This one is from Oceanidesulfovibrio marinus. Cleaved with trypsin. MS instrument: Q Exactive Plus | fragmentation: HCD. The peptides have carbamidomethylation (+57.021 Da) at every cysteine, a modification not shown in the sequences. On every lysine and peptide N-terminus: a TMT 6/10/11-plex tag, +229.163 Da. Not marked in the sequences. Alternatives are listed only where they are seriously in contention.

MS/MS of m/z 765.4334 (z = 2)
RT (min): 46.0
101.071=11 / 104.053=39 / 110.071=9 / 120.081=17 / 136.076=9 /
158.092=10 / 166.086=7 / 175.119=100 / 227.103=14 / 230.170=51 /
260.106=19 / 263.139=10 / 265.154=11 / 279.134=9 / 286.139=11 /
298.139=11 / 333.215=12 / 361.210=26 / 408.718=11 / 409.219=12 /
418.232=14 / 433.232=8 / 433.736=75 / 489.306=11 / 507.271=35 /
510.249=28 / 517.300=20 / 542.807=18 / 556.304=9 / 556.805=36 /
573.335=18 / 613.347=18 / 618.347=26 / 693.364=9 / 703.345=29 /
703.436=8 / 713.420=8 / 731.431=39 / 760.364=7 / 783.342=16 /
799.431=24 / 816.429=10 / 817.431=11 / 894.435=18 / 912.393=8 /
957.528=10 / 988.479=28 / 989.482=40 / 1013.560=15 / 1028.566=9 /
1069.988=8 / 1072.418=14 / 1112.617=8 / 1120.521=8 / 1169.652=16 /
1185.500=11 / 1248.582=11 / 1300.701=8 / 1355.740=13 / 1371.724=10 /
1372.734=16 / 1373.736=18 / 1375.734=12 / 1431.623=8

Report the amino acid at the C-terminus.
That is arginine (R).

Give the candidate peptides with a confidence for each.
1) MGVTIPEAVLDR (prob. 99%)

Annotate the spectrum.
immonium M 104.053 | y1-NH3 158.092 | y1 175.119 | intact tag 230.170 | internal-PEA 298.139 | a1 333.215 | b1 361.210 | b2 418.232 | a3 489.306 | b3 517.300 | y5-NH3 556.304 | y5 573.335 | b4 618.347 | a5 703.436 | b5-H2O 713.420 | b5 731.431 | y7 799.431 | b7 957.528 | y9 1013.560 | b8 1028.566 | y11 1169.652 | b11 1355.740

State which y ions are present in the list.
y1, y5, y7, y9 and y11.

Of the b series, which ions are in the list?
b1, b2, b3, b4, b5, b7, b8 and b11.

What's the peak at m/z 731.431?
The identity of the m/z 731.431 peak is b5: the first 5 residues (MGVTI), charge 1+.